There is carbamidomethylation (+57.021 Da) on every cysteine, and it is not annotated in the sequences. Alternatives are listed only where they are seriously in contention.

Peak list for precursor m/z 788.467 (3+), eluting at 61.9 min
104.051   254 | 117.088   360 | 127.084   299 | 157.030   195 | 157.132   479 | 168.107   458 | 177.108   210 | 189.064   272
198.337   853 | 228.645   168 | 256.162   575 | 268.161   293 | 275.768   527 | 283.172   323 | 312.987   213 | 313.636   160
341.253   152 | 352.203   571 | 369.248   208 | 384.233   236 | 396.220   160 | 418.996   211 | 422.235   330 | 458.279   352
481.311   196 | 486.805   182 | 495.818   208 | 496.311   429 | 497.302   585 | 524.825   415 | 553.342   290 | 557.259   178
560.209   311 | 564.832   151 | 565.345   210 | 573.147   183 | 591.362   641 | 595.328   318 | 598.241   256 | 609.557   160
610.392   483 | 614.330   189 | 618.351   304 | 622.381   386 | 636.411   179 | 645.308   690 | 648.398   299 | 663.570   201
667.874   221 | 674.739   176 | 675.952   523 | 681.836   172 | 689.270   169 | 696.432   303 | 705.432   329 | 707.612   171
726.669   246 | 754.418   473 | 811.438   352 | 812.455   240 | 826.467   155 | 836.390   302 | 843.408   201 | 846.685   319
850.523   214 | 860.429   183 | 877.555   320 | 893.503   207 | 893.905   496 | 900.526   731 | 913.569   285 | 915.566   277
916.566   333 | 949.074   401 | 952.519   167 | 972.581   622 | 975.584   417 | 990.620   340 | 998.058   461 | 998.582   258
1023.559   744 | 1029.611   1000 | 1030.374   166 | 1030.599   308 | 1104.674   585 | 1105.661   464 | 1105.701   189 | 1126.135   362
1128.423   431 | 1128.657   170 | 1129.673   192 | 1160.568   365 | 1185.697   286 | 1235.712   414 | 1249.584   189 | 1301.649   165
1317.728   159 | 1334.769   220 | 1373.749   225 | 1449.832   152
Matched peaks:
104.051	imm. M
157.132	a(2)
256.162	b(3)
268.161	y(5)^2+
341.253	a(4)
369.248	b(4)
396.220	internal PVAGA
422.235	y(4)
458.279	y(9)^2+
486.805	y(10)^2+
564.832	y(12)^2+
636.411	b(7)
648.398	y(6)
705.432	y(7)
877.555	b(10)
915.566	y(9)
972.581	y(10)
990.620	b(11)
998.058	y(22)^2+
1029.611	y(11)
1104.674	b(13)
1128.657	y(12)
1235.712	b(14)
1334.769	b(15)
1373.749	y(15)
Candidates, best first:
  LAALPVAGALIGGMVGGPIGLLAGFK (99%)
Elemental formula: C111H187N27O27S; Monoisotopic mass: 2362.3810 Da; Intensity explained: 27%; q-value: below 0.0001; Protein's organism: Homo sapiens; Precursor neutral mass: 2362.379 Da; Stretches of unproven order: L1-A3, P5-A7, G8-L10, P18-I19, A23-K26

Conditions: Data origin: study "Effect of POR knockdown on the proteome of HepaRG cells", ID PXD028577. The sample analysed here came from Homo sapiens. Recorded for this sample: strain: HepaRG; material: differentiated HepaRG cells. The enzyme used for digestion was trypsin. Instrument | 6550 iFunnel Q-TOF LC/MS.